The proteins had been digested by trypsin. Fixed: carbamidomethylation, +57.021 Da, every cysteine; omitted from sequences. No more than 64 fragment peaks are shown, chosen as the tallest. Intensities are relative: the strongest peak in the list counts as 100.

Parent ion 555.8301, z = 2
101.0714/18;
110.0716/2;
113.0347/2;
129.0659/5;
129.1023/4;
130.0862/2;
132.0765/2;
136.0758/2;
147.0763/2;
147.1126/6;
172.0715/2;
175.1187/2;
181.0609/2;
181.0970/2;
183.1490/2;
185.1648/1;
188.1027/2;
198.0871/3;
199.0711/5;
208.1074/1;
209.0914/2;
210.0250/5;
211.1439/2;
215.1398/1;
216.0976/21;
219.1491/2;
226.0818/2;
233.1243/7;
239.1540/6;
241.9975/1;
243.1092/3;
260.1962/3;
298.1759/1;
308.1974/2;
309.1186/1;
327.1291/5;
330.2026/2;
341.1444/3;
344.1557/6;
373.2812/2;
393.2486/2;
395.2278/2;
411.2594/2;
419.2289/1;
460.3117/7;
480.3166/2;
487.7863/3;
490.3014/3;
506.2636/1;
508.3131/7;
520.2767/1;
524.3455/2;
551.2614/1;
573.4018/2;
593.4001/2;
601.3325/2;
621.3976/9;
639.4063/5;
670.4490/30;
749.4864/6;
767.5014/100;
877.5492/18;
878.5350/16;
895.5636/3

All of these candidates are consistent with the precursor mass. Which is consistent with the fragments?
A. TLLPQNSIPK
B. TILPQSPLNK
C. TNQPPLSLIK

Candidate C, TNQPPLSLIK. Tally of matched b and y ions: 2 for A, 2 for B and 10 for C.

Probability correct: 0.99
Peak annotations:
| m/z | ion |
|---|---|
| 767.50 | y7 |
| 670.45 | y6 |
| 216.10 | b2 |
| 877.55 | y8-H2O |
| 101.07 | immonium Q |
| 878.54 | y8-NH3 |
| 621.40 | internal PPLSLI |
| 460.31 | y4 |
| 508.31 | internal PPLSL |
| 344.16 | b3 |
| 147.11 | y1 |
| 749.49 | y7-H2O |
| 327.13 | b3-NH3 |
| 199.07 | b2-NH3 |
| 129.10 | y1-H2O |
| 895.56 | y8 |
| 260.20 | y2 |
| 198.09 | b2-H2O |
| 243.11 | internal NQ |
| 411.26 | internal PLSL |
| 130.09 | y1-NH3 |
| 395.23 | internal PPLS |
| 308.20 | internal PPL |
| 211.14 | internal PL |
| 573.40 | y5 |
| 188.10 | a2 |
| 183.15 | internal PL-CO |
| 524.35 | internal PLSLI |
| 373.28 | y3 |
| 298.18 | internal PLS |